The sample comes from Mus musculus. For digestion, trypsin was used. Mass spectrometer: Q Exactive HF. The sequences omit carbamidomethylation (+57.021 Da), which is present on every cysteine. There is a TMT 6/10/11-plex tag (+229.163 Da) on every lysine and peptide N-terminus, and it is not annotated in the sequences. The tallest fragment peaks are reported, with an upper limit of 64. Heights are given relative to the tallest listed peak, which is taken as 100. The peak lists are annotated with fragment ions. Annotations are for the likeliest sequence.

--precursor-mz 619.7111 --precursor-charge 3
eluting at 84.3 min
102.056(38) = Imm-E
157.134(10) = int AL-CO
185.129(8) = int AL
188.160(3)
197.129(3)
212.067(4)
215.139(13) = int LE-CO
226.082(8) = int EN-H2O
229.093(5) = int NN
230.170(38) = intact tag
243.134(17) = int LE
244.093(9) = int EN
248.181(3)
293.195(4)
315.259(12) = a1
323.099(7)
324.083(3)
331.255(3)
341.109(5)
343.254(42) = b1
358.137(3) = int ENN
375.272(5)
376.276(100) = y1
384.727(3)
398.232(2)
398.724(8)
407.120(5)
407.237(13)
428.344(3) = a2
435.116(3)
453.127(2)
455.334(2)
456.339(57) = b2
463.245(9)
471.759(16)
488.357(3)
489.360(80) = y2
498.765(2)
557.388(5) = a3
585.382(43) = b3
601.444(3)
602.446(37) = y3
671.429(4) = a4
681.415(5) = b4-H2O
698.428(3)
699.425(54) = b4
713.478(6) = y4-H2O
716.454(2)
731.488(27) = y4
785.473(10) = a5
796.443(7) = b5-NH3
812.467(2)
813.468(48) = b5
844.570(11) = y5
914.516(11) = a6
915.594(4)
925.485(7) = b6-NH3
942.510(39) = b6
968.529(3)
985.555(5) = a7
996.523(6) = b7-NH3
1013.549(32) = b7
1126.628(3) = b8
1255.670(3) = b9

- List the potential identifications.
  ILENNEALELLK, near certain

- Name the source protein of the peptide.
  Beta-enolase (Eno3, P21550), residues 217 to 228.

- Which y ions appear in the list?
  y1, y2, y3, y4 and y5.